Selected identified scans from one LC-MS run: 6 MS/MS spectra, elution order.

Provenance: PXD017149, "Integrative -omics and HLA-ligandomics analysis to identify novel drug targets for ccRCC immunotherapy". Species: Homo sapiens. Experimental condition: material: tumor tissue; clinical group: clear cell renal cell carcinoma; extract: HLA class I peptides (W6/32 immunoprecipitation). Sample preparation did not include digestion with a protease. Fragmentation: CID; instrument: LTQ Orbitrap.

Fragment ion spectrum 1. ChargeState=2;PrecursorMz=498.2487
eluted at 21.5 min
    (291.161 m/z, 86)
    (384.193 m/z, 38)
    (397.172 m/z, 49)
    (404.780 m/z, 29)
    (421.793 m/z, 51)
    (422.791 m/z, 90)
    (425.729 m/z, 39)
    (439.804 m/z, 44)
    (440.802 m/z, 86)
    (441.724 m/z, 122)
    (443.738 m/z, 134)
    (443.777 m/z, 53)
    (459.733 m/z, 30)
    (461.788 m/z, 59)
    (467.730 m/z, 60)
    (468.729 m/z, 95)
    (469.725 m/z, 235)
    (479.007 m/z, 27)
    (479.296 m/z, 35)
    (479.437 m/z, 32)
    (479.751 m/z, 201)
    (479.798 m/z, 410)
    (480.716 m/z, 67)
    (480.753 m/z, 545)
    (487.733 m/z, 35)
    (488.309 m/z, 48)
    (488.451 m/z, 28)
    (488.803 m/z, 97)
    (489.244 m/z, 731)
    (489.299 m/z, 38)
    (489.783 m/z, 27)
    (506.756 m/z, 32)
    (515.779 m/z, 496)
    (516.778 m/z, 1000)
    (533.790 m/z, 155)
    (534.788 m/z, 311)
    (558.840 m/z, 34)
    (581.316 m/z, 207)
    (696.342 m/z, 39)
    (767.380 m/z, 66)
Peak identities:
p-H2O++ 489.244
y5 581.316
y5++ 291.161
y7 767.380
b4-H2O 397.172
y6 696.342
y7++ 384.193
Proposed peptides: {"EVADPTAHR": "90%"}
PTMs: none
Molecular formula: C41H66N14O15
Monoisotopic mass: 994.4832 Da
Matched intensity: 20%
From protein: KN motif and ankyrin repeat domain-containing protein 2 (KANK2, Q63ZY3)
Location: 488-496
Taxon: Homo sapiens

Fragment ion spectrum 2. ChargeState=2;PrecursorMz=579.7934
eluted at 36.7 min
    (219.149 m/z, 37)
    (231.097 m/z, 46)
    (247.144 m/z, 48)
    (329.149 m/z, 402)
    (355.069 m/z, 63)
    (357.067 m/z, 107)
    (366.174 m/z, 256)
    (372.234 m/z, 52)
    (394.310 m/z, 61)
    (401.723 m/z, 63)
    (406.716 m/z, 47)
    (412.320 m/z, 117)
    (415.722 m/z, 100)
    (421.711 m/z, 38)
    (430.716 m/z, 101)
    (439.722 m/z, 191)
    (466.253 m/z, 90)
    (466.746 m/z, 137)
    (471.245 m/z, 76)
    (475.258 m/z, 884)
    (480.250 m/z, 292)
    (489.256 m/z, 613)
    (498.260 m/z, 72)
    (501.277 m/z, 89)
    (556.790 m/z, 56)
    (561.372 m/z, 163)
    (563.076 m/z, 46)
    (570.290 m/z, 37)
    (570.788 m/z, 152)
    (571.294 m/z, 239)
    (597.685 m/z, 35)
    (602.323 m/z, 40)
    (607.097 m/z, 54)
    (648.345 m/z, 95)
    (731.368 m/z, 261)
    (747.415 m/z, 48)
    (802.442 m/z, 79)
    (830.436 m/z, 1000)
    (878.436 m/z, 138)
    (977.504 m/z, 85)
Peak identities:
b7 830.436
b8++ 489.256
y2 329.149
b8-H2O++ 480.250
b6 731.368
p-H2O++ 570.788
b7++ 415.722
b4 501.277
b8 977.504
a7 802.442
b3 372.234
int. VF 247.144
b7-H2O++ 406.716
int. ET 231.097
b5 602.323
int. VF-CO 219.149
Proposed peptides: {"RSKETEVFY": "99%"}
PTMs: none
Molecular formula: C52H79N13O17
Monoisotopic mass: 1157.5717 Da
Matched intensity: 51%
From protein: Endothelial PAS domain-containing protein 1 (EPAS1, Q99814)
Location: 27-35
Taxon: Homo sapiens

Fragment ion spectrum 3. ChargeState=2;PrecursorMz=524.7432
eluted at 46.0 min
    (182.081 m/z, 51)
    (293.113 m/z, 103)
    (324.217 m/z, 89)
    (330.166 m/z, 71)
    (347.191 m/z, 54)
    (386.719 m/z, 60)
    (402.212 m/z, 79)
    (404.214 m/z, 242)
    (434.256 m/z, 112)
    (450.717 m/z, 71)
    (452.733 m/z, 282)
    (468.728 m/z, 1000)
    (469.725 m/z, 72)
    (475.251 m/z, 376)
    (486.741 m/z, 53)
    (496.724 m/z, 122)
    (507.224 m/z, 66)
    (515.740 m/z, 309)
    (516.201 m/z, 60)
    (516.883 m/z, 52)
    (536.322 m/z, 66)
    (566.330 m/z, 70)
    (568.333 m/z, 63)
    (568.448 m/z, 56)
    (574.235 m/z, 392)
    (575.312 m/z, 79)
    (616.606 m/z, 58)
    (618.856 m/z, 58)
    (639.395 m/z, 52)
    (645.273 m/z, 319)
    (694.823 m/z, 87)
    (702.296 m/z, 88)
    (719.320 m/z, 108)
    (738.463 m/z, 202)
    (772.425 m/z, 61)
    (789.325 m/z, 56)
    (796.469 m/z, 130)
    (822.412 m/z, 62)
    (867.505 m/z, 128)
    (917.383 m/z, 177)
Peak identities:
b5 574.235
y5 475.251
b6 645.273
p-H2O++ 515.740
y4 404.214
b9 917.383
y7 719.320
b7 702.296
b3 330.166
b8 789.325
y3 347.191
Proposed peptides: {"TEVDEAGSQL": "99%"}
PTMs: none
Molecular formula: C42H69N11O20
Monoisotopic mass: 1047.4720 Da
Matched intensity: 39%
From protein: Antigen peptide transporter 1 (TAP1, Q03518)
Location: 634-643
Taxon: Homo sapiens

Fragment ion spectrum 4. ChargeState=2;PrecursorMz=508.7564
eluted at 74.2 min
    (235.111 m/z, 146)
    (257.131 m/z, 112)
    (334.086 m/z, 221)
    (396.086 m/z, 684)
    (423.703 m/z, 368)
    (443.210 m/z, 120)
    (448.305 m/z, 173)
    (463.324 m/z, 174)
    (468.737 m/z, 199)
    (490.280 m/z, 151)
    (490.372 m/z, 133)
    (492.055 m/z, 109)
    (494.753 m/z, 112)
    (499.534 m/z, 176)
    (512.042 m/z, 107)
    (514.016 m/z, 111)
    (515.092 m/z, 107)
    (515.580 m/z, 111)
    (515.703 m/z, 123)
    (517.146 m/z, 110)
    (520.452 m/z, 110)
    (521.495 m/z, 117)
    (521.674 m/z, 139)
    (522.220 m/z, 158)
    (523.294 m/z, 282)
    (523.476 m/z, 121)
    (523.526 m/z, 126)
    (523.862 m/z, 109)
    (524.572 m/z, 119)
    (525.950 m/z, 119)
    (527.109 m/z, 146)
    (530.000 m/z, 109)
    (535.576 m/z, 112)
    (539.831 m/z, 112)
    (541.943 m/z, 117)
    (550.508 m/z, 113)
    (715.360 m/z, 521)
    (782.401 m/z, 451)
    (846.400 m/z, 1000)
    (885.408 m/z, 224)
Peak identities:
y7 846.400
y6 715.360
b7 782.401
y7++ 423.703
b8 885.408
y2 235.111
b8++ 443.210
Proposed peptides: {"AVMPHFVCL": "99%"}
PTMs: none
Molecular formula: C47H73N11O10S2
Monoisotopic mass: 1015.4983 Da
Matched intensity: 36%
From protein: Uncharacterized protein C11orf96 (C11orf96, Q7Z7L8)
Location: 17-25
Taxon: Homo sapiens

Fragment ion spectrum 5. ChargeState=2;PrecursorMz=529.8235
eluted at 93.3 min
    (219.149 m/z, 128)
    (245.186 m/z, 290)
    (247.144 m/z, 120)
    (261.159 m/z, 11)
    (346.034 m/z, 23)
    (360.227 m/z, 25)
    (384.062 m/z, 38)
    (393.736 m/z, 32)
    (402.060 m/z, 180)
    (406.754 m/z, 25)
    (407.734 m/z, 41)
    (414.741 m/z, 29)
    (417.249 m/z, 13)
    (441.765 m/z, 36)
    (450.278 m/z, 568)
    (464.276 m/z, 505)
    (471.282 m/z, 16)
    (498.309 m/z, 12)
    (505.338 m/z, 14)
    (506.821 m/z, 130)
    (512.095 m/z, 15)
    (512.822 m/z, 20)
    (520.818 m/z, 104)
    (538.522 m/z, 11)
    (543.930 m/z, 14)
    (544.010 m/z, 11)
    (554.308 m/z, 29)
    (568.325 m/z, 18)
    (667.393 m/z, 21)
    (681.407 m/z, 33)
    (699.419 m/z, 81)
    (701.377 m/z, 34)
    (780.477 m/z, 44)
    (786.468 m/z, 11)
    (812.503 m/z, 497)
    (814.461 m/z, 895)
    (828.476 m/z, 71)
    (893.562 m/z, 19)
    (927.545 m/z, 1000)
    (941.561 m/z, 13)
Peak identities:
b8 927.545
b7 814.461
b8++ 464.276
y7 812.503
y2 245.186
a2 219.149
b2 247.144
p-H2O++ 520.818
y6 699.419
b7++ 407.734
b6 701.377
b5 554.308
y7++ 406.754
b3 360.227
y4 505.338
b4 417.249
int. FI 261.159
a7 786.468
Proposed peptides: {"FVLGHFILL": "99%"}
PTMs: none
Molecular formula: C55H83N11O10
Monoisotopic mass: 1057.6324 Da
Matched intensity: 74%
From protein: Protein-glutamine gamma-glutamyltransferase 2 (TGM2, P21980)
Location: 130-138
Taxon: Homo sapiens

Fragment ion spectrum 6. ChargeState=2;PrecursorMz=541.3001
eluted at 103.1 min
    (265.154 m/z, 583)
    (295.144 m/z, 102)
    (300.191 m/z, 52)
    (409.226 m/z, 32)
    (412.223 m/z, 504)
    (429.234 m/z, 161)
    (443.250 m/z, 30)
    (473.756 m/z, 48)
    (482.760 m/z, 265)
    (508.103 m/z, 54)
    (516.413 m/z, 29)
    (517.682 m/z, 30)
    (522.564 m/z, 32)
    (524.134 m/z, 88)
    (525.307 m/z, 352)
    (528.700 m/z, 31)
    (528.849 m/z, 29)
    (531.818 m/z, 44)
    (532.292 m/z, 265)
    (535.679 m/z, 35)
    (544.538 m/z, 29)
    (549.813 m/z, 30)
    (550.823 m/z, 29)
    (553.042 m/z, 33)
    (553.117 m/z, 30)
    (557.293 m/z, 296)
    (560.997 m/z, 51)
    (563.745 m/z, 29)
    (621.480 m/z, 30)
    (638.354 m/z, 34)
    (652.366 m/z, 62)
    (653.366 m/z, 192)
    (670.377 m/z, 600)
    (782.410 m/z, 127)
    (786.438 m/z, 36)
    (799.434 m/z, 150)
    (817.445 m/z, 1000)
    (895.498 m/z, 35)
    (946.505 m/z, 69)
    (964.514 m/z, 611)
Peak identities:
b7 817.445
b8 964.514
b6 670.377
y2 265.154
y3 412.223
y4 525.307
b5 557.293
p-H2O++ 532.292
y5 653.366
b4 429.234
b7-H2O 799.434
y6 782.410
int. FF 295.144
b8-H2O 946.505
b6-H2O 652.366
b3 300.191
y7 895.498
Proposed peptides: {"SVIEQLFFV": "99%"}
PTMs: none
Molecular formula: C53H80N10O14
Monoisotopic mass: 1080.5855 Da
Matched intensity: 83%